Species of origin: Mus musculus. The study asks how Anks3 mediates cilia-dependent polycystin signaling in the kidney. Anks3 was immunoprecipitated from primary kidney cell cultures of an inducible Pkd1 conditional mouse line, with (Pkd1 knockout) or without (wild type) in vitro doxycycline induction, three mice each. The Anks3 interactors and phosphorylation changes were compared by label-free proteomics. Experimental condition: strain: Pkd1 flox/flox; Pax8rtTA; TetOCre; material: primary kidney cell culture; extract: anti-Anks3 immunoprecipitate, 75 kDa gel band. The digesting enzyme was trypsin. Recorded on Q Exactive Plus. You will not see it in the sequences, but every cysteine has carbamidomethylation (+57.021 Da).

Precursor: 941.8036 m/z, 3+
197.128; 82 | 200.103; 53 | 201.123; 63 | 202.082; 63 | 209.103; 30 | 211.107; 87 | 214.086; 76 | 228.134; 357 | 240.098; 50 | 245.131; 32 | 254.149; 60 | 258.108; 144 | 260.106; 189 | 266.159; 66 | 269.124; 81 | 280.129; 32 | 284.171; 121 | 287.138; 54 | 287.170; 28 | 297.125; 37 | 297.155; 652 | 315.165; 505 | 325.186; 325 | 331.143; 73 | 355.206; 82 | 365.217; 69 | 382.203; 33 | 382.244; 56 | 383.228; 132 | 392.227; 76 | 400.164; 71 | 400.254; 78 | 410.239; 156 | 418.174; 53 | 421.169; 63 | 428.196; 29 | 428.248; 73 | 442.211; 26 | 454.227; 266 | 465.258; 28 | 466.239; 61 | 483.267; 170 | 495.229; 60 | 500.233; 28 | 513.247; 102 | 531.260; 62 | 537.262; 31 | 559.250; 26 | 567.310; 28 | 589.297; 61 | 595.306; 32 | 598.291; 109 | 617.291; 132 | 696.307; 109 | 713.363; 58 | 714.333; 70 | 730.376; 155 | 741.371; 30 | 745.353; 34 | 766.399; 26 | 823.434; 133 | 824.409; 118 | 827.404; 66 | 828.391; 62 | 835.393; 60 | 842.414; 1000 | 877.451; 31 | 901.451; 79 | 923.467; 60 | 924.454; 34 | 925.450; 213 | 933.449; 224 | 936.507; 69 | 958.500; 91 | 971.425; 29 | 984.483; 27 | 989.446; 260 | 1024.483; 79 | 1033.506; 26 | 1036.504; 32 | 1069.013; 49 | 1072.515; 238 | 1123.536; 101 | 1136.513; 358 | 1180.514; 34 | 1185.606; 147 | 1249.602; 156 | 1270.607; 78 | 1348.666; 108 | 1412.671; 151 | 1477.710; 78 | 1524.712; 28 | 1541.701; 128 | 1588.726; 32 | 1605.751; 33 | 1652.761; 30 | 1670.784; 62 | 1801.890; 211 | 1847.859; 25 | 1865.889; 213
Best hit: LNSIMQASLPVQEYLFM[Oxidation]PFDQAHK
Posterior probability: 99%
Other contenders: none
PTMs: oxidation on M17; Chemical formula: C128H195N31O37S2; Monoisotopic mass: 2822.3772 Da; Error: +4.2 ppm; Matched intensity: 81%; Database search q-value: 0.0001; Protein: THO complex subunit 5 homolog (Thoc5, Q8BKT7); Position in protein: 233-256; Taxon: Mus musculus
Explained peaks: 197.128 -> int(PV); 200.103 -> int(QA); 201.123 -> int(SI); 202.082 -> int(NS); 209.103 -> int(AH); 211.107 -> b2-NH3; 228.134 -> b2; 240.098 -> int(QE-H2O); 245.131 -> int(IM); 258.108 -> int(QE); 260.106 -> int(MQ); 266.159 -> y2-H2O; 284.171 -> y2; 287.170 -> a3; 297.155 -> b3-H2O; 315.165 -> b3; 325.186 -> int(PVQ); 331.143 -> int(MQA); 355.206 -> y3; 400.254 -> a4; 410.239 -> b4-H2O; 418.174 -> int(MQAS); 421.169 -> int(QEY); 428.248 -> b4; 454.227 -> int(PVQE); 465.258 -> y4-H2O; 466.239 -> y4-NH3; 483.267 -> y4; 495.229 -> y8++; 559.250 -> int(PFDQA); 598.291 -> y5; 617.291 -> int(PVQEY); 696.307 -> int(PFDQAH); 730.376 -> int(PVQEYL); 745.353 -> y6; 824.409 -> y7-H2O; 827.404 -> b8-H2O; 828.391 -> b8-NH3; 835.393 -> y13++; 842.414 -> y7; 901.451 -> y15-CH4SO++; 924.454 -> y15-H2O++; 925.450 -> y8-CH4SO; 933.449 -> y15++; 958.500 -> b9; 971.425 -> y8-H2O; 989.446 -> y8; 1024.483 -> y17-H2O++; 1033.506 -> y17++; 1069.013 -> y18++; 1072.515 -> y9-CH4SO; 1136.513 -> y9; 1185.606 -> y10-CH4SO; 1249.602 -> y10; 1348.666 -> y11-CH4SO; 1412.671 -> y11; 1477.710 -> y12-CH4SO; 1541.701 -> y12; 1652.761 -> y13-NH3; 1801.890 -> y15-CH4SO; 1847.859 -> y15-H2O; 1865.889 -> y15